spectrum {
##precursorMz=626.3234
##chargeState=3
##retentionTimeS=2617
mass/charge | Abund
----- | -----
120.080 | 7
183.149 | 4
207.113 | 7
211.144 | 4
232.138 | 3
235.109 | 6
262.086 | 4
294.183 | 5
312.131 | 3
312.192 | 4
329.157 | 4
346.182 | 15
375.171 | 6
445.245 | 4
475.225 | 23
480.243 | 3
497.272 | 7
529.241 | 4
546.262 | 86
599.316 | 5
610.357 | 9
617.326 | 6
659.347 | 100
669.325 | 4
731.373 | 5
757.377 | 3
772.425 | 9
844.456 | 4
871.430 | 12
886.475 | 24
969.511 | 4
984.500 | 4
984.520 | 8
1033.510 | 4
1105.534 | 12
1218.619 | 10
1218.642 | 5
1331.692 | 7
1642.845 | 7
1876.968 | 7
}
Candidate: FSPLTANLM(ox)NLLAENGR
Probability correct: 99%
PTMs: oxidation on M9 | Chemical formula: C81H133N23O26S | Mass error: -1.5 ppm | Bond coverage: 12 of 16 | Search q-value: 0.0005 | Source protein: ATP synthase peripheral stalk subunit OSCP, mitochondrial (Atp5po, Q9DB20) | Protein positions: 101-117 | Protein's organism: Mus musculus | Measured neutral mass: 1875.948 Da
Annotated peaks:
- F immonium, 120.080
- internal PL-CO, 183.149
- a2, 207.113
- internal PL, 211.144
- y2, 232.138
- b2, 235.109
- internal M(ox)N, 262.086
- internal PLT-H2O, 294.183
- internal PLT, 312.192
- y3-NH3, 329.157
- y3, 346.182
- internal NLM(ox), 375.171
- b4, 445.245
- y4, 475.225
- internal PLTAN, 497.272
- y5-NH3, 529.241
- y5, 546.262
- b6-H2O, 599.316
- internal PLTANL, 610.357
- b6, 617.326
- y6, 659.347
- b7, 731.373
- y7, 772.425
- b8, 844.456
- y8, 886.475
- y9-CH4SO, 969.511
- y9, 1033.510
- b10, 1105.534
- b11, 1218.619
- b12, 1331.692
- y15, 1642.845
- parent, 1876.968

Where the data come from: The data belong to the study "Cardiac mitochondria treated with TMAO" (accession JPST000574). This sample is of Mus musculus origin. Recorded for this sample: run type: fraction series; material: cardiac mitochondria; extract: SDS-PAGE in-gel tryptic digest. The proteins underwent trypsin digestion. MS instrument: TripleTOF 5600.